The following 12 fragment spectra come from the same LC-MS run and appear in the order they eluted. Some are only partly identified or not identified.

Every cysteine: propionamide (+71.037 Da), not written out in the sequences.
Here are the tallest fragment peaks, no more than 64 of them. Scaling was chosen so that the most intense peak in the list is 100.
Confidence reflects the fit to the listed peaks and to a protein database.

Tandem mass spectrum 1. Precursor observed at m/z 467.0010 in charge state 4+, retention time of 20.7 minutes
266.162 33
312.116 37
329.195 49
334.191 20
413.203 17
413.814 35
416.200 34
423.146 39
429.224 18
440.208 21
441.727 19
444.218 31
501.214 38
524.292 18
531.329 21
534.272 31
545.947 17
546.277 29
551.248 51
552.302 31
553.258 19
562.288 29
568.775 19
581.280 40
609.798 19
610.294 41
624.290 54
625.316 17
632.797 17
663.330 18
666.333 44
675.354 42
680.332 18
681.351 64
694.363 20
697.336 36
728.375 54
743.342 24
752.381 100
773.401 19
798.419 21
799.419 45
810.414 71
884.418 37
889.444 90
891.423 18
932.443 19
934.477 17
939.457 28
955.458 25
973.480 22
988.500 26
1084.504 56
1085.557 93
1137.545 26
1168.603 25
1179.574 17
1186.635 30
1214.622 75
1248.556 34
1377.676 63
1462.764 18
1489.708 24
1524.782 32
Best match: VLQCHKPVHAEYLEK (confidence 0.99)
Explained intensity: 24% | Bond coverage: 7 of 14
Marked peaks:
266.162 33 ?
312.116 37 ?
329.195 49 ?
334.191 20 ?
413.203 17 ?
413.814 35 ?
416.200 34 ?
423.146 39 ?
429.224 18 ?
440.208 21 int. CHK
441.727 19 ?
444.218 31 ?
501.214 38 ?
524.292 18 ?
531.329 21 ?
534.272 31 y9-H2O 2+
545.947 17 ?
546.277 29 ?
551.248 51 ?
552.302 31 y4
553.258 19 int. LQCH
562.288 29 ?
568.775 19 ?
581.280 40 ?
609.798 19 ?
610.294 41 ?
624.290 54 ?
625.316 17 ?
632.797 17 ?
663.330 18 y5-H2O
666.333 44 ?
675.354 42 ?
680.332 18 ?
681.351 64 y5
694.363 20 ?
697.336 36 ?
728.375 54 ?
743.342 24 ?
752.381 100 y6
773.401 19 ?
798.419 21 ?
799.419 45 ?
810.414 71 ?
884.418 37 ?
889.444 90 y7
891.423 18 ?
932.443 19 ?
934.477 17 ?
939.457 28 ?
955.458 25 ?
973.480 22 ?
988.500 26 y8
1084.504 56 ?
1085.557 93 y9
1137.545 26 ?
1168.603 25 ?
1179.574 17 ?
1186.635 30 ?
1214.622 75 ?
1248.556 34 ?
1377.676 63 ?
1462.764 18 ?
1489.708 24 ?
1524.782 32 y12

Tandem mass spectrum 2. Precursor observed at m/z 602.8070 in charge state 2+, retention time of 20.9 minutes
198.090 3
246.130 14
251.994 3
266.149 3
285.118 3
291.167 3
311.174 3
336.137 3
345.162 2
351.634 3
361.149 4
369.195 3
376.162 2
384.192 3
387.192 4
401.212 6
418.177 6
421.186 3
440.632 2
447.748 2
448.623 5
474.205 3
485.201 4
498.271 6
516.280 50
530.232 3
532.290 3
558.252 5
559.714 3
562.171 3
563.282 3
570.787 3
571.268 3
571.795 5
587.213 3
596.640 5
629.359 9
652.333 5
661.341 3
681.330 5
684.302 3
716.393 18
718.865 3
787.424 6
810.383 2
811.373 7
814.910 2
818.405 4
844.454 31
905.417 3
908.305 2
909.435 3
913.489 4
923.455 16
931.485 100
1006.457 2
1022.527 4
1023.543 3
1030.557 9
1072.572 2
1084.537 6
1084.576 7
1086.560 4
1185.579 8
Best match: CVSGASLPQGSK (confidence 0.99)
Explained intensity: 59% | Bond coverage: 8 of 11
Marked peaks:
198.090 3 ?
246.130 14 a2
251.994 3 ?
266.149 3 ?
285.118 3 ?
291.167 3 y3
311.174 3 ?
336.137 3 ?
345.162 2 ?
351.634 3 ?
361.149 4 b3
369.195 3 ?
376.162 2 ?
384.192 3 ?
387.192 4 ?
401.212 6 y4-H2O
418.177 6 b4
421.186 3 ?
440.632 2 ?
447.748 2 ?
448.623 5 ?
474.205 3 ?
485.201 4 ?
498.271 6 y5-H2O
516.280 50 y5
530.232 3 ?
532.290 3 ?
558.252 5 ?
559.714 3 ?
562.171 3 ?
563.282 3 ?
570.787 3 ?
571.268 3 ?
571.795 5 ?
587.213 3 ?
596.640 5 ?
629.359 9 y6
652.333 5 ?
661.341 3 ?
681.330 5 ?
684.302 3 ?
716.393 18 y7
718.865 3 ?
787.424 6 y8
810.383 2 ?
811.373 7 ?
814.910 2 ?
818.405 4 ?
844.454 31 y9
905.417 3 ?
908.305 2 ?
909.435 3 ?
913.489 4 y10-H2O
923.455 16 ?
931.485 100 y10
1006.457 2 ?
1022.527 4 ?
1023.543 3 ?
1030.557 9 y11
1072.572 2 ?
1084.537 6 ?
1084.576 7 ?
1086.560 4 ?
1185.579 8 ?

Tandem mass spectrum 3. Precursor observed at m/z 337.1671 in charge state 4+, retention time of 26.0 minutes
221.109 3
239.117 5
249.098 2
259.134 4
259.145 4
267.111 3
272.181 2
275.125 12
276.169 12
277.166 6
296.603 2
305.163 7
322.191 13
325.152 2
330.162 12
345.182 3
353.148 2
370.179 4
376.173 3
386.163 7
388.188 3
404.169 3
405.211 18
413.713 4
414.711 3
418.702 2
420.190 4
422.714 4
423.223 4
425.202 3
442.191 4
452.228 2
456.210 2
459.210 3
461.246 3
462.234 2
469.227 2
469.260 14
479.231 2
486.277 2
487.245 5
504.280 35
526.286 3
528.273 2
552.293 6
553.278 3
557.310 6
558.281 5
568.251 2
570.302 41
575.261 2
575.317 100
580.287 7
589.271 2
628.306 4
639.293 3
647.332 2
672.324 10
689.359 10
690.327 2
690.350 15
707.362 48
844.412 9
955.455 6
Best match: VCVEHHTFFR (confidence 0.99)
Explained intensity: 36% | Bond coverage: 6 of 9
Marked peaks:
221.109 3 ?
239.117 5 ?
249.098 2 ?
259.134 4 ?
259.145 4 ?
267.111 3 ?
272.181 2 ?
275.125 12 ?
276.169 12 ?
277.166 6 ?
296.603 2 ?
305.163 7 y2-NH3
322.191 13 y2
325.152 2 ?
330.162 12 ?
345.182 3 y5-H2O 2+
353.148 2 ?
370.179 4 ?
376.173 3 int. HHT
386.163 7 ?
388.188 3 ?
404.169 3 int. EHH
405.211 18 ?
413.713 4 y6-H2O 2+
414.711 3 ?
418.702 2 ?
420.190 4 ?
422.714 4 y6 2+
423.223 4 ?
425.202 3 ?
442.191 4 ?
452.228 2 y3-NH3
456.210 2 ?
459.210 3 ?
461.246 3 ?
462.234 2 ?
469.227 2 ?
469.260 14 y3
479.231 2 ?
486.277 2 ?
487.245 5 y7 2+
504.280 35 ?
526.286 3 ?
528.273 2 ?
552.293 6 y4-H2O
553.278 3 y4-NH3
557.310 6 ?
558.281 5 ?
568.251 2 ?
570.302 41 y4
575.261 2 ?
575.317 100 ?
580.287 7 ?
589.271 2 ?
628.306 4 ?
639.293 3 b5
647.332 2 ?
672.324 10 ?
689.359 10 y5-H2O
690.327 2 y5-NH3
690.350 15 ?
707.362 48 y5
844.412 9 y6
955.455 6 y7-H2O

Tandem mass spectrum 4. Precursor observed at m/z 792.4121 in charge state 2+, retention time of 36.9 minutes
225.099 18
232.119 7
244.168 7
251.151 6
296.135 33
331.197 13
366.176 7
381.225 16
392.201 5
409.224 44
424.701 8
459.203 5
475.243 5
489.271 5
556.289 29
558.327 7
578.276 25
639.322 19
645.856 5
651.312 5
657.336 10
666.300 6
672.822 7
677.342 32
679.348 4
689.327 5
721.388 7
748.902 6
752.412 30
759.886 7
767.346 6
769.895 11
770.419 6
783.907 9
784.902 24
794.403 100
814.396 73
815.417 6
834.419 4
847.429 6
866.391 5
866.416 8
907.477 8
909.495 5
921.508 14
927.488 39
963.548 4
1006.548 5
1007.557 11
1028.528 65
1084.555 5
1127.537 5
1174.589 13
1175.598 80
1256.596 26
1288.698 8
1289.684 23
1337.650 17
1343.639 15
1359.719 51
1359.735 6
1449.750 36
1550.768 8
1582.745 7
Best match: SHAIFTIHVCQTR (confidence 0.99)
Explained intensity: 56% | Bond coverage: 9 of 12
Marked peaks:
225.099 18 b2
232.119 7 ?
244.168 7 ?
251.151 6 int. IH
296.135 33 b3
331.197 13 ?
366.176 7 ?
381.225 16 a4
392.201 5 ?
409.224 44 b4
424.701 8 ?
459.203 5 ?
475.243 5 ?
489.271 5 ?
556.289 29 b5
558.327 7 ?
578.276 25 y4
639.322 19 b6-H2O
645.856 5 ?
651.312 5 ?
657.336 10 b6
666.300 6 ?
672.822 7 ?
677.342 32 y5
679.348 4 ?
689.327 5 ?
721.388 7 ?
748.902 6 y12 2+
752.412 30 b7-H2O
759.886 7 ?
767.346 6 ?
769.895 11 ?
770.419 6 b7
783.907 9 precursor-NH3 2+
784.902 24 ?
794.403 100 ?
814.396 73 y6
815.417 6 ?
834.419 4 ?
847.429 6 ?
866.391 5 ?
866.416 8 ?
907.477 8 b8
909.495 5 ?
921.508 14 ?
927.488 39 y7
963.548 4 ?
1006.548 5 b9
1007.557 11 ?
1028.528 65 y8
1084.555 5 ?
1127.537 5 ?
1174.589 13 ?
1175.598 80 y9
1256.596 26 ?
1288.698 8 y10
1289.684 23 ?
1337.650 17 ?
1343.639 15 ?
1359.719 51 y11
1359.735 6 ?
1449.750 36 ?
1550.768 8 ?
1582.745 7 ?

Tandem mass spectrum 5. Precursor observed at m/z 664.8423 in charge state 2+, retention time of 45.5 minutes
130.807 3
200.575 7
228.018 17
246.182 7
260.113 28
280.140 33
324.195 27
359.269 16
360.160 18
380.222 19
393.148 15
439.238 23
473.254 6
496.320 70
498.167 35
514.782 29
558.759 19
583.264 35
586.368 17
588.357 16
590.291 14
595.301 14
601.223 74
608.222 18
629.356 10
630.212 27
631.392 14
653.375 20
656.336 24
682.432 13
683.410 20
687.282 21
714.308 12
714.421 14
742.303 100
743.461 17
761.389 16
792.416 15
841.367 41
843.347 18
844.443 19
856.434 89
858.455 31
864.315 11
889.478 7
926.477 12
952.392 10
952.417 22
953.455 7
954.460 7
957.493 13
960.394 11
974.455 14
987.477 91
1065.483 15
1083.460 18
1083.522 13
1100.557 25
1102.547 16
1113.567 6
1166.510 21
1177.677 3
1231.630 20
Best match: EVLMDCAHLVK (confidence 0.99)
Explained intensity: 28% | Bond coverage: 6 of 10
Marked peaks:
130.807 3 ?
200.575 7 ?
228.018 17 ?
246.182 7 y2
260.113 28 ?
280.140 33 ?
324.195 27 b3-H2O
359.269 16 y3
360.160 18 int. LMD
380.222 19 ?
393.148 15 ?
439.238 23 ?
473.254 6 ?
496.320 70 y4
498.167 35 ?
514.782 29 ?
558.759 19 ?
583.264 35 ?
586.368 17 ?
588.357 16 ?
590.291 14 ?
595.301 14 ?
601.223 74 ?
608.222 18 ?
629.356 10 ?
630.212 27 ?
631.392 14 ?
653.375 20 ?
656.336 24 precursor-NH3 2+
682.432 13 ?
683.410 20 ?
687.282 21 ?
714.308 12 ?
714.421 14 ?
742.303 100 ?
743.461 17 ?
761.389 16 ?
792.416 15 ?
841.367 41 ?
843.347 18 ?
844.443 19 ?
856.434 89 y7
858.455 31 ?
864.315 11 ?
889.478 7 ?
926.477 12 ?
952.392 10 b8-H2O
952.417 22 ?
953.455 7 ?
954.460 7 ?
957.493 13 ?
960.394 11 ?
974.455 14 ?
987.477 91 y8
1065.483 15 b9-H2O
1083.460 18 ?
1083.522 13 y9-NH3
1100.557 25 y9
1102.547 16 ?
1113.567 6 ?
1166.510 21 ?
1177.677 3 ?
1231.630 20 ?

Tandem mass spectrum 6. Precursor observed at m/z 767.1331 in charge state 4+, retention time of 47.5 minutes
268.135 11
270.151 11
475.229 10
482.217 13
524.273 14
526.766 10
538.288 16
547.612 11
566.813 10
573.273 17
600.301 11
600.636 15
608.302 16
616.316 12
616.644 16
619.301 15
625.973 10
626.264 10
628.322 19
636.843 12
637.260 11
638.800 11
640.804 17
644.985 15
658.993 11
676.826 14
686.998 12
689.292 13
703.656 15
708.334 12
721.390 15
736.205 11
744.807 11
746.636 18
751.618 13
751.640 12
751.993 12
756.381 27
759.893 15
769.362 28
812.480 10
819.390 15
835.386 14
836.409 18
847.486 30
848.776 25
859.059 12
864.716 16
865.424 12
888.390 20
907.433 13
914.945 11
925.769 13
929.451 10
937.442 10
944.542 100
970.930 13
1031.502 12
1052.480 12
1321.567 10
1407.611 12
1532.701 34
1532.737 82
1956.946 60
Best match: FSSHTEAQAAIHALHGSQTM[+15.9949]PGASSSLVVK (confidence 0.60)
Marked peaks:
268.135 11 ?
270.151 11 ?
475.229 10 ?
482.217 13 ?
524.273 14 ?
526.766 10 ?
538.288 16 ?
547.612 11 ?
566.813 10 ?
573.273 17 ?
600.301 11 ?
600.636 15 ?
608.302 16 ?
616.316 12 ?
616.644 16 ?
619.301 15 ?
625.973 10 ?
626.264 10 ?
628.322 19 ?
636.843 12 ?
637.260 11 ?
638.800 11 ?
640.804 17 b12 2+
644.985 15 ?
658.993 11 b19 3+
676.826 14 ?
686.998 12 ?
689.292 13 b6
703.656 15 ?
708.334 12 ?
721.390 15 ?
736.205 11 ?
744.807 11 ?
746.636 18 ?
751.618 13 ?
751.640 12 ?
751.993 12 ?
756.381 27 ?
759.893 15 ?
769.362 28 ?
812.480 10 ?
819.390 15 ?
835.386 14 ?
836.409 18 ?
847.486 30 y9
848.776 25 ?
859.059 12 ?
864.716 16 ?
865.424 12 ?
888.390 20 b8
907.433 13 ?
914.945 11 ?
925.769 13 ?
929.451 10 ?
937.442 10 b18 2+
944.542 100 y10
970.930 13 ?
1031.502 12 ?
1052.480 12 b20-H2O 2+
1321.567 10 ?
1407.611 12 ?
1532.701 34 ?
1532.737 82 ?
1956.946 60 b19-H2O

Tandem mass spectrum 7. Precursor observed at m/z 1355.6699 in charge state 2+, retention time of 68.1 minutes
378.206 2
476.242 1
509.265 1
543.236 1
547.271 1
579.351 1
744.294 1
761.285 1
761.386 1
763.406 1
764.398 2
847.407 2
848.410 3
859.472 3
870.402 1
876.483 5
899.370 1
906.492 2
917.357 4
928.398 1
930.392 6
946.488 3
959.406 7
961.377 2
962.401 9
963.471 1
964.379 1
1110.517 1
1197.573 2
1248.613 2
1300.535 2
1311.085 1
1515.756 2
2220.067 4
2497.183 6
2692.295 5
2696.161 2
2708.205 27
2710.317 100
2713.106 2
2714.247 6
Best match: TIYISGQIGM[+15.9949]DPSSGQLVSGGVAEEAK (confidence 0.90)
Explained intensity: 11% | Bond coverage: 10 of 26
Marked peaks:
378.206 2 b3
476.242 1 y4
509.265 1 ?
543.236 1 ?
547.271 1 y5
579.351 1 ?
744.294 1 ?
761.285 1 ?
761.386 1 ?
763.406 1 b7
764.398 2 ?
847.407 2 y9
848.410 3 ?
859.472 3 b8-NH3
870.402 1 ?
876.483 5 b8
899.370 1 ?
906.492 2 ?
917.357 4 ?
928.398 1 ?
930.392 6 ?
946.488 3 y10
959.406 7 ?
961.377 2 ?
962.401 9 ?
963.471 1 ?
964.379 1 ?
1110.517 1 y23 2+
1197.573 2 ?
1248.613 2 y25 2+
1300.535 2 ?
1311.085 1 ?
1515.756 2 y16
2220.067 4 y23
2497.183 6 ?
2692.295 5 ?
2696.161 2 ?
2708.205 27 ?
2710.317 100 ?
2713.106 2 ?
2714.247 6 ?

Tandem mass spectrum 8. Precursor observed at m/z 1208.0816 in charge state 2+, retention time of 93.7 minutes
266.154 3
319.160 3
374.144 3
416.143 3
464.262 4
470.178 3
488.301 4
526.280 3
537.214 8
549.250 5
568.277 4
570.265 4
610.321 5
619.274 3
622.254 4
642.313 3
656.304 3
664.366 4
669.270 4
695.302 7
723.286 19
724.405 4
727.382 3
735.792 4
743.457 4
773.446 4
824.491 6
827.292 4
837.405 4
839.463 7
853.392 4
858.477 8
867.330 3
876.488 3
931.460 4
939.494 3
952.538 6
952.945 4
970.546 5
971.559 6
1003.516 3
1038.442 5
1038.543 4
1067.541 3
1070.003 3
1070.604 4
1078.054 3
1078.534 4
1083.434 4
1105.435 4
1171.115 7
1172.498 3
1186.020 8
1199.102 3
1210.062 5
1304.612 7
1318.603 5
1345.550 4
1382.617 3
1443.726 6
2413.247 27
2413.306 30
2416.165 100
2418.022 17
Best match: CAQYWPSDGLVSYGDITVELK (confidence 0.60)
Marked peaks:
266.154 3 ?
319.160 3 ?
374.144 3 b3
416.143 3 ?
464.262 4 ?
470.178 3 ?
488.301 4 y4
526.280 3 ?
537.214 8 b4
549.250 5 ?
568.277 4 ?
570.265 4 ?
610.321 5 ?
619.274 3 ?
622.254 4 ?
642.313 3 ?
656.304 3 ?
664.366 4 ?
669.270 4 ?
695.302 7 a5
723.286 19 b5
724.405 4 ?
727.382 3 ?
735.792 4 ?
743.457 4 ?
773.446 4 ?
824.491 6 ?
827.292 4 ?
837.405 4 ?
839.463 7 ?
853.392 4 ?
858.477 8 ?
867.330 3 ?
876.488 3 ?
931.460 4 y17-NH3 2+
939.494 3 ?
952.538 6 ?
952.945 4 ?
970.546 5 ?
971.559 6 ?
1003.516 3 ?
1038.442 5 ?
1038.543 4 ?
1067.541 3 ?
1070.003 3 ?
1070.604 4 ?
1078.054 3 ?
1078.534 4 ?
1083.434 4 ?
1105.435 4 ?
1171.115 7 ?
1172.498 3 ?
1186.020 8 ?
1199.102 3 ?
1210.062 5 ?
1304.612 7 ?
1318.603 5 ?
1345.550 4 ?
1382.617 3 ?
1443.726 6 ?
2413.247 27 ?
2413.306 30 ?
2416.165 100 ?
2418.022 17 ?

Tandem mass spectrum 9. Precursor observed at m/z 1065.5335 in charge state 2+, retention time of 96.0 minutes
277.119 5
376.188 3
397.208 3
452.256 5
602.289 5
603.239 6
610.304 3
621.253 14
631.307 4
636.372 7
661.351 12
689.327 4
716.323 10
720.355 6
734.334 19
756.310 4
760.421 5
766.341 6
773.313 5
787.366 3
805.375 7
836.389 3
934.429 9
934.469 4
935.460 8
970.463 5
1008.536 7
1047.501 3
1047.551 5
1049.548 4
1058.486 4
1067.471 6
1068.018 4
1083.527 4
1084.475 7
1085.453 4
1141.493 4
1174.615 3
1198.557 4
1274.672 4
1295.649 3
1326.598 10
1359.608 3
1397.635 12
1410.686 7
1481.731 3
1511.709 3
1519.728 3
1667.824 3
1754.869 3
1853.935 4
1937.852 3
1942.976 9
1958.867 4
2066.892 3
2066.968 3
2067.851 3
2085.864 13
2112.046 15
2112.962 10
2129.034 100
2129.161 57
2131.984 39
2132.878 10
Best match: FEVSSVADCLDSAVALAAYK (confidence 0.90)
Explained intensity: 11% | Bond coverage: 9 of 19
Marked peaks:
277.119 5 b2
376.188 3 b3
397.208 3 ?
452.256 5 y4
602.289 5 ?
603.239 6 ?
610.304 3 ?
621.253 14 ?
631.307 4 b6-H2O
636.372 7 y6
661.351 12 ?
689.327 4 ?
716.323 10 ?
720.355 6 b7
734.334 19 ?
756.310 4 ?
760.421 5 ?
766.341 6 ?
773.313 5 ?
787.366 3 ?
805.375 7 ?
836.389 3 ?
934.429 9 ?
934.469 4 ?
935.460 8 ?
970.463 5 ?
1008.536 7 y10
1047.501 3 ?
1047.551 5 ?
1049.548 4 ?
1058.486 4 ?
1067.471 6 ?
1068.018 4 ?
1083.527 4 ?
1084.475 7 ?
1085.453 4 ?
1141.493 4 ?
1174.615 3 ?
1198.557 4 ?
1274.672 4 ?
1295.649 3 y12
1326.598 10 ?
1359.608 3 ?
1397.635 12 ?
1410.686 7 y13
1481.731 3 y14
1511.709 3 ?
1519.728 3 ?
1667.824 3 y16
1754.869 3 y17
1853.935 4 y18
1937.852 3 ?
1942.976 9 ?
1958.867 4 ?
2066.892 3 ?
2066.968 3 ?
2067.851 3 ?
2085.864 13 ?
2112.046 15 ?
2112.962 10 ?
2129.034 100 ?
2129.161 57 ?
2131.984 39 ?
2132.878 10 ?

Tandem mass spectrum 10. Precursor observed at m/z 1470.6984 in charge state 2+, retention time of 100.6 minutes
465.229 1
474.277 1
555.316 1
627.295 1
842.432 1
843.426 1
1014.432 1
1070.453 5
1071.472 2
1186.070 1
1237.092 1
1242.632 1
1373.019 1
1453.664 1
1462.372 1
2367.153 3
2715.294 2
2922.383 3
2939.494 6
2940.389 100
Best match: QVVIDGETCLLDILDTAGQEEYSAMR (confidence 0.60)
Marked peaks:
465.229 1 ?
474.277 1 ?
555.316 1 b5
627.295 1 y5
842.432 1 b8
843.426 1 ?
1014.432 1 ?
1070.453 5 y9
1071.472 2 ?
1186.070 1 ?
1237.092 1 ?
1242.632 1 b11
1373.019 1 ?
1453.664 1 ?
1462.372 1 ?
2367.153 3 ?
2715.294 2 ?
2922.383 3 ?
2939.494 6 ?
2940.389 100 precursor

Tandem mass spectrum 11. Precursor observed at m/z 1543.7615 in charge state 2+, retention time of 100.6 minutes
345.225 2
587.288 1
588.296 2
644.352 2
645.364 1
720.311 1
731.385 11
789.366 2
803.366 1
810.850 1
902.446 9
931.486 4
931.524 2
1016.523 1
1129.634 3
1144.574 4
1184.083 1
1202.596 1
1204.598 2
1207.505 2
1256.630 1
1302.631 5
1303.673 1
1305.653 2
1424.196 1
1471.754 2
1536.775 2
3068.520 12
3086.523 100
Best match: MGVEAVMALLEGTPDTPACVVSLSGNQAVR (confidence 0.90)
Explained intensity: 82% | Bond coverage: 12 of 29
Marked peaks:
345.225 2 y3
587.288 1 b6
588.296 2 ?
644.352 2 y6
645.364 1 ?
720.311 1 ?
731.385 11 y7
789.366 2 b8
803.366 1 ?
810.850 1 ?
902.446 9 b9
931.486 4 y9
931.524 2 ?
1016.523 1 ?
1129.634 3 y11
1144.574 4 b11
1184.083 1 ?
1202.596 1 ?
1204.598 2 ?
1207.505 2 ?
1256.630 1 ?
1302.631 5 b13
1303.673 1 y12
1305.653 2 ?
1424.196 1 ?
1471.754 2 y14
1536.775 2 ?
3068.520 12 ?
3086.523 100 precursor

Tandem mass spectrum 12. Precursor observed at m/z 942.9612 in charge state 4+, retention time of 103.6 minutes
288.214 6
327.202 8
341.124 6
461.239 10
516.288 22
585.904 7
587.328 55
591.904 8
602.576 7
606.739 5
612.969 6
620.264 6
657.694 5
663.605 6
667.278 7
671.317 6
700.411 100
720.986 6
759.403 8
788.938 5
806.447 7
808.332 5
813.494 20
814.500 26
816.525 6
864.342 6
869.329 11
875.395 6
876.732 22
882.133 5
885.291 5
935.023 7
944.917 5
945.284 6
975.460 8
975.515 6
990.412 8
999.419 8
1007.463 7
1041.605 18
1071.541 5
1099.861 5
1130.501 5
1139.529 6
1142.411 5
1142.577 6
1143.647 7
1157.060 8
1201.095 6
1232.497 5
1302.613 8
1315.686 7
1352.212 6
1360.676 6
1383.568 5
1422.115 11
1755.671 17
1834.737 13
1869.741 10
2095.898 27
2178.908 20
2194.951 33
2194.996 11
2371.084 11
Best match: EIYCHM[+15.9949]TCATDTNNIQVVFDAVTDIIIANNLR (confidence 0.90)
Explained intensity: 49% | Bond coverage: 11 of 31
Marked peaks:
288.214 6 ?
327.202 8 int. QVV
341.124 6 ?
461.239 10 int. VVFD
516.288 22 y4
585.904 7 ?
587.328 55 y5
591.904 8 ?
602.576 7 ?
606.739 5 ?
612.969 6 ?
620.264 6 ?
657.694 5 ?
663.605 6 ?
667.278 7 ?
671.317 6 ?
700.411 100 y6
720.986 6 ?
759.403 8 ?
788.938 5 ?
806.447 7 ?
808.332 5 ?
813.494 20 y7
814.500 26 ?
816.525 6 ?
864.342 6 b6
869.329 11 b14-H2O 2+
875.395 6 ?
876.732 22 ?
882.133 5 ?
885.291 5 ?
935.023 7 ?
944.917 5 ?
945.284 6 ?
975.460 8 ?
975.515 6 ?
990.412 8 b16-NH3 2+
999.419 8 ?
1007.463 7 ?
1041.605 18 y9
1071.541 5 ?
1099.861 5 ?
1130.501 5 ?
1139.529 6 ?
1142.411 5 ?
1142.577 6 ?
1143.647 7 ?
1157.060 8 ?
1201.095 6 ?
1232.497 5 ?
1302.613 8 ?
1315.686 7 y24 2+
1352.212 6 ?
1360.676 6 ?
1383.568 5 ?
1422.115 11 b24 2+
1755.671 17 b14
1834.737 13 ?
1869.741 10 ?
2095.898 27 b17
2178.908 20 ?
2194.951 33 b18
2194.996 11 ?
2371.084 11 ?

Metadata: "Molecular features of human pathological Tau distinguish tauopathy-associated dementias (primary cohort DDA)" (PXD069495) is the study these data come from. This sample is of Homo sapiens origin. The sample: material: cerebral cortex; clinical group: chronic traumatic encephalopathy; extract: sarkosyl-insoluble fraction. The proteins underwent trypsin digestion. Spectra from timsTOF Pro.